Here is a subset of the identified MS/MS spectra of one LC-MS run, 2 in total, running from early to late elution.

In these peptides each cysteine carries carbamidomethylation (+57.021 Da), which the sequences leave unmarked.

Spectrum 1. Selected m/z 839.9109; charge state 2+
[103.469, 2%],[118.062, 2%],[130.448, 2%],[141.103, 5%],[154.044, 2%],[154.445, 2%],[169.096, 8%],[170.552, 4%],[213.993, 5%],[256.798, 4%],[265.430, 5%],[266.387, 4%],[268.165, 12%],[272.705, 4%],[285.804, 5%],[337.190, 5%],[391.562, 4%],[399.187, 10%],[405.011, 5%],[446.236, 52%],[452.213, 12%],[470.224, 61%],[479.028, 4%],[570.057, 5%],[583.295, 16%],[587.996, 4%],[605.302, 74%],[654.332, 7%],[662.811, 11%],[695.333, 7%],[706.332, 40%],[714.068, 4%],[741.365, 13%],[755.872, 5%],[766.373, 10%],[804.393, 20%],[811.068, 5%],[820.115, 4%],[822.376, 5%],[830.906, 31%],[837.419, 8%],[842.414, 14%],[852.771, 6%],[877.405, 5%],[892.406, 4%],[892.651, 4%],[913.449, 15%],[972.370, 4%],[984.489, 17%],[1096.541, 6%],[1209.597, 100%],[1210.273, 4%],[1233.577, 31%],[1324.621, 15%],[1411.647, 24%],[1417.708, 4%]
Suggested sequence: APVSDPQAATSAHPSSR - confident
Calculated mass: 1677.8071 Da; Precursor mass error: +0.1 ppm; Bond coverage: 12 of 16
Interpreted peaks:
y12: 1209.597
y12^2: 605.302
b5: 470.224
y4: 446.236
y14^2: 706.332
p-H2O^2: 830.906
b13: 1233.577
y14: 1411.647
y16^2: 804.393
y10: 984.489
y5: 583.295
y13: 1324.621
y9: 913.449
y8: 842.414
y7: 741.365
b3: 268.165
b5-H2O: 452.213
y13^2: 662.811
PVSD internal: 399.187
b8: 766.373
b2: 169.096
b9: 837.419
b7: 695.333
y6: 654.332
b4-H2O: 337.190
y15^2: 755.872
a2: 141.103

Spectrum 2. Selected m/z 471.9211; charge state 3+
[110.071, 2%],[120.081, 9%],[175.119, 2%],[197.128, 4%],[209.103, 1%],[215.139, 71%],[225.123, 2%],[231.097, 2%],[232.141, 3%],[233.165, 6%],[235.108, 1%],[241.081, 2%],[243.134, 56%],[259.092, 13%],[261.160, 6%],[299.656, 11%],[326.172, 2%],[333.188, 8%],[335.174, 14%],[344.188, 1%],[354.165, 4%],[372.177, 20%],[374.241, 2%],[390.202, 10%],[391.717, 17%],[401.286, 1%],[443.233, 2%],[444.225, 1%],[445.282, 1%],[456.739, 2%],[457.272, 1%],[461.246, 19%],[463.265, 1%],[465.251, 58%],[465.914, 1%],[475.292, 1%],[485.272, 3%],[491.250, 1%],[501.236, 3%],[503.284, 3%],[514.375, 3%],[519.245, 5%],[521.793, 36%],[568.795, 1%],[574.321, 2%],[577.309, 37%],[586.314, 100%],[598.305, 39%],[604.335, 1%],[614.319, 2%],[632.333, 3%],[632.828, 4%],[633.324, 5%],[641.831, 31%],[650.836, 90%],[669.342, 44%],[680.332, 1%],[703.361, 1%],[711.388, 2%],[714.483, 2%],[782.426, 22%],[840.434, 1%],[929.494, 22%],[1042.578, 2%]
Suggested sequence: IEEIFLAHQTGR - confident
Calculated mass: 1412.7412 Da; Precursor mass error: +0.2 ppm; Bond coverage: 11 of 11
Interpreted peaks:
y10^2: 586.314
y11^2: 650.836
a2: 215.139
y8^2: 465.251
b2: 243.134
y6: 669.342
y5: 598.305
y10-H2O^2: 577.309
y9^2: 521.793
y11-H2O^2: 641.831
y8: 929.494
y7: 782.426
b3: 372.177
y4: 461.246
y7^2: 391.717
y6^2: 335.174
EE internal: 259.092
y5^2: 299.656
EIF internal: 390.202
imm F: 120.081
y3: 333.188
IF internal: 261.160
IF-CO internal: 233.165
EEIF internal: 519.245
b3-H2O: 354.165
EIFL internal: 503.284
y2: 232.141
b5: 632.333
y9: 1042.578
y1: 175.119
EE-H2O internal: 241.081
imm H: 110.071
EE-CO internal: 231.097
y6-H2O^2: 326.172
b2-H2O: 225.123
IFL internal: 374.241
y4-H2O: 443.233
b5-H2O: 614.319
y8-NH3^2: 456.739
p-H2O^3: 465.914
AH internal: 209.103
y4-NH3: 444.225
IFLA internal: 445.282
a5: 604.335

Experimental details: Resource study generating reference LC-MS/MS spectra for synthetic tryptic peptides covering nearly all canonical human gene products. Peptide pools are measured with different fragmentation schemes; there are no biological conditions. Fragmentation used: HCD. Source: synthetic peptides.